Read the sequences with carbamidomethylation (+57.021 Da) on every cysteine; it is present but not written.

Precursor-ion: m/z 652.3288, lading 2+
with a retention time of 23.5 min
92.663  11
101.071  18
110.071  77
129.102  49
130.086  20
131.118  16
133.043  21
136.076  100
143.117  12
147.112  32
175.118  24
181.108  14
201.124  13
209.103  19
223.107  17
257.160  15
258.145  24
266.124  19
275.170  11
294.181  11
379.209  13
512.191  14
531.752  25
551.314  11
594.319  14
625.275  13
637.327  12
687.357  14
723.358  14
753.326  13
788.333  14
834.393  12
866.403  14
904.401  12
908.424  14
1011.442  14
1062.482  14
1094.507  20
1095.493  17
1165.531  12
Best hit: LQHQMDIYQK [firm]
PTMs: none
Molecular formula: C57H90N16O17S
From protein: Transketolase (TKT, P29401)
Position in protein: 195-204
Precursor neutral mass: 1302.643 Da
Order not shown by the fragments: L1-Q2, Q4-D6
Ion assignments:
136.08	Imm-Y
110.07	Imm-H
129.10	y1-H2O
147.11	y1
531.75	y8 2+
258.15	y2-NH3
130.09	y1-NH3
266.12	internal-QH
101.07	Imm-Q
257.16	y2-H2O
1062.48	y8
908.42	y7-NH3
512.19	internal-HQMD
866.40	b7
379.21	b3
753.33	b6
275.17	y2
551.31	y4

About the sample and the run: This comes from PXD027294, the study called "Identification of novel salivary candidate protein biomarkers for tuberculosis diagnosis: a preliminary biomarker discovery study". Taxonomy: Homo sapiens. Conditions of this sample: material: saliva. Digestion enzyme: trypsin. Instrument = Q Exactive; fragmentation = HCD.